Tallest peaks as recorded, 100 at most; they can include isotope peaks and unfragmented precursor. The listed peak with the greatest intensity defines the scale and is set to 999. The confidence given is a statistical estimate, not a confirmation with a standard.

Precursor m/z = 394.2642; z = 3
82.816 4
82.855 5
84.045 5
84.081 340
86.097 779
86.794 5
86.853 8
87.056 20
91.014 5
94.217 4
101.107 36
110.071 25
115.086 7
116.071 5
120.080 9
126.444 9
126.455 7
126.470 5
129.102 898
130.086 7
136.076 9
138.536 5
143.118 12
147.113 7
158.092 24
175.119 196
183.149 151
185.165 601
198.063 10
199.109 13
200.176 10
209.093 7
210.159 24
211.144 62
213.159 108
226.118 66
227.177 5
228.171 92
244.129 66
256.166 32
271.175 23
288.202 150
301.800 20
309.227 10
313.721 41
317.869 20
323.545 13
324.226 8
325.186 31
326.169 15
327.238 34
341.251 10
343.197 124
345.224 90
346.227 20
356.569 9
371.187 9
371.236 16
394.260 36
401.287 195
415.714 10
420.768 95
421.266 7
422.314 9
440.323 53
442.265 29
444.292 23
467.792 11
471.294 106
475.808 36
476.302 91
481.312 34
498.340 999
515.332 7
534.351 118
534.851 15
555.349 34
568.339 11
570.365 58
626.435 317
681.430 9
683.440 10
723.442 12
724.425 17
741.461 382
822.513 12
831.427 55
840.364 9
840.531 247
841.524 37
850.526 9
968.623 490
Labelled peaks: 175.119 y1 | 288.202 y2 | 401.287 y3 | 498.340 y4 | 626.435 y5 | 313.721 y5^2 | 741.461 y6 | 371.236 y6^2 | 840.531 y7 | 420.768 y7^2 | 968.623 y8 | 323.545 y8^3 | 534.351 y9^2 | 356.569 y9^3 | 213.159 b2 | 341.251 b3 | 440.323 b4 | 555.349 b5 | 683.440 b6 | 158.092 y1-17 | 271.175 y2-17 | 481.312 y4-17 | 822.513 y7-18 | 475.808 y8-18^2 | 476.302 y8-17^2 | 324.226 b3-17 | 422.314 b4-18 | 185.165 a2 | 183.149 internal PI-28 | 200.176 internal VK-28 | 211.144 internal PI | 227.177 internal IL | 228.171 internal VK | 244.129 internal DK | 327.238 internal VKV | 343.197 internal KVD | 442.265 internal VKVD | 471.294 internal KVDK | 84.081 immonium K-17 | 86.097 immonium L/I | 101.107 immonium K | 421.266 y7^2 isotope | 534.851 y9^2 isotope
Suggested sequence: LVKVDKPILR (prob. 99%)
Mods: none
Chemical formula: C55H101N15O13
Matched intensity: 78%
Protein match: aspartyl aminopeptidase (SMACR_08078, A0A8S8ZSI8)
Protein positions: 194-203
Protein's organism: Sordaria macrospora
Residues the ladder does not order: none

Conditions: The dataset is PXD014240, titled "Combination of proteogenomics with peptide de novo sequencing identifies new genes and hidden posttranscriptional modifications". The material is from Sordaria macrospora. Recorded for this sample: strain: R19027 (wild type); genotype: wild type; genome: PRJNA391581; material: mycelium; time: 7 days; medium: BMM liquid medium; method: trypsin digestion, pH 8. Digestion protease: trypsin.